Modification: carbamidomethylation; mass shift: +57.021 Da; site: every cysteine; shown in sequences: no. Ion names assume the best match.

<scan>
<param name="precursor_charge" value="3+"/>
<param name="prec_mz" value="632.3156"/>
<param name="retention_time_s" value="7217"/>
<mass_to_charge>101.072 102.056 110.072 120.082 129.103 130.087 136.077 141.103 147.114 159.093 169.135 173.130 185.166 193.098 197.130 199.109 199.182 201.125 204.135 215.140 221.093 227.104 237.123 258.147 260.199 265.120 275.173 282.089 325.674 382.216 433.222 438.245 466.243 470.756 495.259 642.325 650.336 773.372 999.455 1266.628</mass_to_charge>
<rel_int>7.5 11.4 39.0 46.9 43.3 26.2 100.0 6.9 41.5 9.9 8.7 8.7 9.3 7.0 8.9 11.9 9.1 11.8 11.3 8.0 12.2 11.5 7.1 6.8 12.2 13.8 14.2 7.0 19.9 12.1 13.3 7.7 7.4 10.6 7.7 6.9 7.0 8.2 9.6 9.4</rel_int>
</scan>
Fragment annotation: 110.072: H immonium; 120.082: F immonium; 129.103: y1-18; 130.087: y1-17; 136.077: Y immonium; 147.114: y1; 169.135: internal-PV-28; 173.130: internal-LS-28; 193.098: a2; 197.130: internal-PV; 199.109: internal-PQ[Deamidated]-28; 201.125: internal-LS; 204.135: y2; 221.093: b2; 227.104: internal-PQ[Deamidated]; 258.147: y3-17; 275.173: y3; 495.259: y5; 642.325: y6; 773.372: y7; 1266.628: y12
Suggested sequence: YGLSAHPVAPQ[Deamidated]MFGYAGK
Posterior probability: 0.99
Runners-up: nothing close
Modifications: deamidation on Q11
Chemical formula: C88H127N21O24S
Calculated mass: 1893.9084 Da
Intensity explained: 70%
Protein match: Sterol carrier protein 2 (SCP2, P22307)
Location: 151-168
Species: Homo sapiens
Stretches of unproven order: Y1-G2, L3-H6, P7-Q11, G14-Y15

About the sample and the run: Sample source (organism): Homo sapiens. Conditions of this sample: method: Q Exactive, LC-MS/MS. For digestion, trypsin was used. The fragments were produced by HCD.